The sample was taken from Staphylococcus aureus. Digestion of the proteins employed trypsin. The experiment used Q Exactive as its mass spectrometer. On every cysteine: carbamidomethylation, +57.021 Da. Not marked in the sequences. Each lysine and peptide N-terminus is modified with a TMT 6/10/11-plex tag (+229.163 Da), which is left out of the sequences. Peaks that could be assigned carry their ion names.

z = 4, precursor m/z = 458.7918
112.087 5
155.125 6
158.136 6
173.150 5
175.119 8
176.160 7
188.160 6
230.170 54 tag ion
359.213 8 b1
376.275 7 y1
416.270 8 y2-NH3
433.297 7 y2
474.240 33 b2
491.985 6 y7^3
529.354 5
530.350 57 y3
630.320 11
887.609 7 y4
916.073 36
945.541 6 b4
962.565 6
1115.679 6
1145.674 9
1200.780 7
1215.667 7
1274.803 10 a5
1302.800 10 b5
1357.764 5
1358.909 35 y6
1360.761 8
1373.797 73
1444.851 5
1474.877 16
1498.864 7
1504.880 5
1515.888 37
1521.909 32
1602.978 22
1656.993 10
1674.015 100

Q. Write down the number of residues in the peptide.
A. 8 residues.

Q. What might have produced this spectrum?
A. EDNKKPGK (0.99)

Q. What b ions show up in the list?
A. b1, b2, b4 and b5.

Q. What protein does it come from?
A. Immunoglobulin G-binding protein A (spa, P38507), residues 353 to 360; it is shared, with other genes numbering 67.